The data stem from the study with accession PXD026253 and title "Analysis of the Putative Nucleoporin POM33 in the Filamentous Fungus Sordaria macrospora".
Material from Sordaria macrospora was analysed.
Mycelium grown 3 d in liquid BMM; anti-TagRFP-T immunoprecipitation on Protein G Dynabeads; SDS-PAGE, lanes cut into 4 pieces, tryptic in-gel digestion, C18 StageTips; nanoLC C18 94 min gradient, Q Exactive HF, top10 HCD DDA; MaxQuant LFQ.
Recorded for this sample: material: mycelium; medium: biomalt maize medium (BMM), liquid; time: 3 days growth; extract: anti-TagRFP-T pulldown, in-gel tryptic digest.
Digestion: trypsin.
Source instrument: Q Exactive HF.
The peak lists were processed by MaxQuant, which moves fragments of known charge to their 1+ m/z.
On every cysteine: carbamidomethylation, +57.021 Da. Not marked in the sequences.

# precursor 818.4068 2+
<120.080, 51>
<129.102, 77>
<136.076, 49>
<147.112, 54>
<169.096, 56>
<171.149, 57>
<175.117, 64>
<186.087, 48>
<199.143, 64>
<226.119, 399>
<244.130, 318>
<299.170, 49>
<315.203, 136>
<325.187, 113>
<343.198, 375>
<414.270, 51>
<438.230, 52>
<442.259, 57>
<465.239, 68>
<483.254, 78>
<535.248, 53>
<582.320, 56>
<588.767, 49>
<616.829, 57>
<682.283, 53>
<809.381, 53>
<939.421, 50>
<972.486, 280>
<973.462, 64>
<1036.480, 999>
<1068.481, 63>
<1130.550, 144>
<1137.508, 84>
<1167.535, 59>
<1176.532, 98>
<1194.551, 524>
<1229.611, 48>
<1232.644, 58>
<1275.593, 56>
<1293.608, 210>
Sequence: GSVVVGTPGTVM(ox)DLCK
Reliability: almost certain
Other possibilities: none
Modified residues: oxidation on M12; Elemental formula: C68H118N18O24S2; Error: -1.1 ppm; Intensity explained: 79%; Backbone bonds with an ion: 9 of 15; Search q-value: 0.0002; Organism: Sordaria macrospora; Precursor neutral mass: 1634.799 Da; Residues the ladder does not order: G1-V3, G9-V11, D13-C15
Ion assignments:
m/z 129.102: y1-H2O
m/z 147.112: y1
m/z 171.149: int(VV-CO)
m/z 199.143: int(VV)
m/z 226.119: b3-H2O
m/z 244.130: b3
m/z 315.203: a4
m/z 325.187: b4-H2O
m/z 343.198: b4
m/z 414.270: a5
m/z 442.259: b5
m/z 535.248: y4
m/z 582.320: b7-H2O
m/z 588.767: y11-H2O(2+)
m/z 682.283: y5
m/z 809.381: p-H2O(2+)
m/z 939.421: y8
m/z 1036.480: y9
m/z 1130.550: y11-CH4SO
m/z 1137.508: y10
m/z 1176.532: y11-H2O
m/z 1194.551: y11
m/z 1229.611: y12-CH4SO
m/z 1275.593: y12-H2O
m/z 1293.608: y12